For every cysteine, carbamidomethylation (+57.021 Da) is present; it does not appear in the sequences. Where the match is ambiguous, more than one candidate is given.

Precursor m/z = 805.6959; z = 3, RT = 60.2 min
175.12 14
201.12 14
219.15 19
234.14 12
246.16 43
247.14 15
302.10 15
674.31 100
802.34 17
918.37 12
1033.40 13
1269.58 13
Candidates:
1) ADDWSARPVGVDLDEDPESDAR (confidence 0.90)
Modified residues: none
Backbone bonds with an ion: 8 of 21
Precursor neutral mass: 2414.066 Da
Order taken from the database: A1-D3, W4-R7, P8-D12, E15-D16, P17-D20
Peak assignments: {"y6": 674.31, "y2": 246.16, "b7": 802.34, "b3": 302.10, "y1": 175.12, "b12": 1269.58, "y9": 1033.40, "y8": 918.37}

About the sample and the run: Species: Microbacterium sp. For digestion, trypsin was used. The mass spectrometer used for acquisition was Q Exactive HF.